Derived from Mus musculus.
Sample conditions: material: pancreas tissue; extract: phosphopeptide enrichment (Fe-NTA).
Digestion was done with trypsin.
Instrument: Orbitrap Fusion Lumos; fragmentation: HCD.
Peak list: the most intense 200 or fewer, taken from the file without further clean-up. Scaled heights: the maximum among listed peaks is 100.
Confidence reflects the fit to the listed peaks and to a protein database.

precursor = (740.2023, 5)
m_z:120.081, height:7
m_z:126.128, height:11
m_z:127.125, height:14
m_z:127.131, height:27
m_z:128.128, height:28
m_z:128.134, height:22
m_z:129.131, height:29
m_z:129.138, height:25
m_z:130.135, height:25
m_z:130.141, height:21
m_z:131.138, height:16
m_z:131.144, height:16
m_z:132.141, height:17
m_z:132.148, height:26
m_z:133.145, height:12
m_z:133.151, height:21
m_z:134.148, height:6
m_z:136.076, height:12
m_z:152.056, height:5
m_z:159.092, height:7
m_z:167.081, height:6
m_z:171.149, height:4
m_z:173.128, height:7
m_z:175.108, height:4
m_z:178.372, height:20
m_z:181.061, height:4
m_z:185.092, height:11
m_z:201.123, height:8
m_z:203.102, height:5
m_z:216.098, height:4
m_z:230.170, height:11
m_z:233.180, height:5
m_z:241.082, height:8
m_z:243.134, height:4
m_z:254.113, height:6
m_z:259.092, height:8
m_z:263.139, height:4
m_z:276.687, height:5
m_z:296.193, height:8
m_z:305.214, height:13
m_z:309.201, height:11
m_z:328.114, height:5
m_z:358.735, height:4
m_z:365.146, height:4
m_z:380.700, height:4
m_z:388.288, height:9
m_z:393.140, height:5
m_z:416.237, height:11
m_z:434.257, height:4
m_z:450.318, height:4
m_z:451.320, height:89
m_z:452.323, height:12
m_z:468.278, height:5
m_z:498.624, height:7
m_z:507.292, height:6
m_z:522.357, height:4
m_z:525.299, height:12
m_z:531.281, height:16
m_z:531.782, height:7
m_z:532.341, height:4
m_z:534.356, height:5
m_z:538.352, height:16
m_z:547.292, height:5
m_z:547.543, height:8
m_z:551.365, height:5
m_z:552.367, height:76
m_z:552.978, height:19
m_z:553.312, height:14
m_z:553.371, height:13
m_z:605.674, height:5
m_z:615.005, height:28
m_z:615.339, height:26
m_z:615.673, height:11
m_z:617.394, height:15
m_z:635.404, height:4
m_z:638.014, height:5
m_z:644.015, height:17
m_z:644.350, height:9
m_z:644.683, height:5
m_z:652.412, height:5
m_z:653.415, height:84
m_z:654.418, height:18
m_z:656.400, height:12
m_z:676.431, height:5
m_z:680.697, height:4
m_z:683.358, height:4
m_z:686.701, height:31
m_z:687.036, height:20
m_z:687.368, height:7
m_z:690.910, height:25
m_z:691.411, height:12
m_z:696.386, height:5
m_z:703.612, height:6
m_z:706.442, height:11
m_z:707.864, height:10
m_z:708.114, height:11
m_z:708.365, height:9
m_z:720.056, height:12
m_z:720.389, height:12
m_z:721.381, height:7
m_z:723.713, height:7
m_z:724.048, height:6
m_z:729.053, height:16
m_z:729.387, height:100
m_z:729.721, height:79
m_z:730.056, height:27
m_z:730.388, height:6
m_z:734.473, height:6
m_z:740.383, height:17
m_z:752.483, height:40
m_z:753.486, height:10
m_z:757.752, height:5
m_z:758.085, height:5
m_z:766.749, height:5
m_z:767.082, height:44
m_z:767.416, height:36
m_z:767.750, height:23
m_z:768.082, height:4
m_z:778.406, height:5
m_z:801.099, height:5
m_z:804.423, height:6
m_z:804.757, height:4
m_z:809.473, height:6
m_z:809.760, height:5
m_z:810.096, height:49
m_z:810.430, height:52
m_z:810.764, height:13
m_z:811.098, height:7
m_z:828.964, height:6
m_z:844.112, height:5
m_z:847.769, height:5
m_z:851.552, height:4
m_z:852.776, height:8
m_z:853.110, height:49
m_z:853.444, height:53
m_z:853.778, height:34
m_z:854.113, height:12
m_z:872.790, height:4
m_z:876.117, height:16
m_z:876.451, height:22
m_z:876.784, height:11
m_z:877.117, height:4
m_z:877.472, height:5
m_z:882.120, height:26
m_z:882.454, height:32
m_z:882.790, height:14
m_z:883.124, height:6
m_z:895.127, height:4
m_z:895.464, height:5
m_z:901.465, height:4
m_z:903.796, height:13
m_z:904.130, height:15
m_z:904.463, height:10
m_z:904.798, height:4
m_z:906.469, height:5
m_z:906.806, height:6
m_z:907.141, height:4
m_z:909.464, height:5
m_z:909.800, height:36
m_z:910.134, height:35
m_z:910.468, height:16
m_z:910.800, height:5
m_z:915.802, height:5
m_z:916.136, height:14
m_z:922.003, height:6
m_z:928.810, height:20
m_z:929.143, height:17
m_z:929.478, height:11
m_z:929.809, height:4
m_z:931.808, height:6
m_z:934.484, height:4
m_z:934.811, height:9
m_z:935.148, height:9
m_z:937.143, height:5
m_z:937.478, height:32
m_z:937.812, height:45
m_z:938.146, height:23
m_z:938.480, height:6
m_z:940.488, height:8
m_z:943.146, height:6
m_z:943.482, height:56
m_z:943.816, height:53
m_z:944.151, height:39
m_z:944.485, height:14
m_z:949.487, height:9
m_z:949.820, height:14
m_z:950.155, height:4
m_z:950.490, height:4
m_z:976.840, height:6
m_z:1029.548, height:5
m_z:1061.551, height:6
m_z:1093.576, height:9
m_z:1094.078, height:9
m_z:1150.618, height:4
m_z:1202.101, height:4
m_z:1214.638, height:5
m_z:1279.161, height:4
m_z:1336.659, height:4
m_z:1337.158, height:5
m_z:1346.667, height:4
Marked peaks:
451.320,y1
552.367,y2
276.687,y2^2
653.415,y3
752.483,y4
851.552,y5
1061.551,b6
531.281,b6^2
498.624,b7^3
828.964,b8^2
552.978,b8^3
922.003,b9^2
615.005,b9^3
644.015,b10^3
1029.548,b11^2
686.701,b11^3
1093.576,b12^2
729.387,b12^3
767.082,b13^3
1214.638,b14^2
810.096,b14^3
1279.161,b15^2
853.110,b15^3
882.120,b16^3
915.802,b17^3
949.487,b18^3
534.356,y2-18
635.404,y3-18
734.473,y4-18
173.128,TV-28 internal
175.108,TT-28 internal
185.092,TT-18 internal
201.123,TV internal
203.102,TT internal
216.098,SQ internal
241.082,EE-18 internal
243.134,EL internal
259.092,EE internal
136.076,Imm-Y
159.092,Imm-W
305.214,tag ion
126.128,tag reporter
127.125,tag reporter
127.131,tag reporter
128.128,tag reporter
128.134,tag reporter
129.131,tag reporter
129.138,tag reporter
130.135,tag reporter
130.141,tag reporter
131.138,tag reporter
131.144,tag reporter
132.141,tag reporter
132.148,tag reporter
133.145,tag reporter
133.151,tag reporter
134.148,tag reporter
452.323,y1 M+1
531.782,b6^2 M+1
553.312,b8^3 M+1
553.371,y2 M+1
615.339,b9^3 M+1
615.673,b9^3 M+2
644.350,b10^3 M+1
644.683,b10^3 M+2
654.418,y3 M+1
687.036,b11^3 M+1
687.368,b11^3 M+2
729.721,b12^3 M+1
730.056,b12^3 M+2
730.388,b12^3 M+3
753.486,y4 M+1
767.416,b13^3 M+1
767.750,b13^3 M+2
768.082,b13^3 M+3
810.430,b14^3 M+1
810.764,b14^3 M+2
811.098,b14^3 M+3
853.444,b15^3 M+1
853.778,b15^3 M+2
854.113,b15^3 M+3
882.454,b16^3 M+1
882.790,b16^3 M+2
883.124,b16^3 M+3
916.136,b17^3 M+1
949.820,b18^3 M+1
950.155,b18^3 M+2
950.490,b18^3 M+3
1094.078,b12^2 M+1
Peptide call: [TMTpro]-NREELDK[TMTpro]YWSQQIEESTTVVTTK[TMTpro]
Assignment confidence: high
Mods: a TMTpro tag on the N-terminus, a TMTpro tag on K7 and a TMTpro tag on K23
Molecular formula: C144[13C]21H265N35[15N]6O53
Calculated monoisotopic mass: 3695.9828 Da
Error: -2.1 ppm
Intensity explained: 61%
Bonds covered: 17 of 22
Protein: Keratin, type I cytoskeletal 18 (Krt18, P05784)
Organism: Mus musculus
Neutral mass: 3695.975 Da
Residues whose order the peaks leave open: N1-D6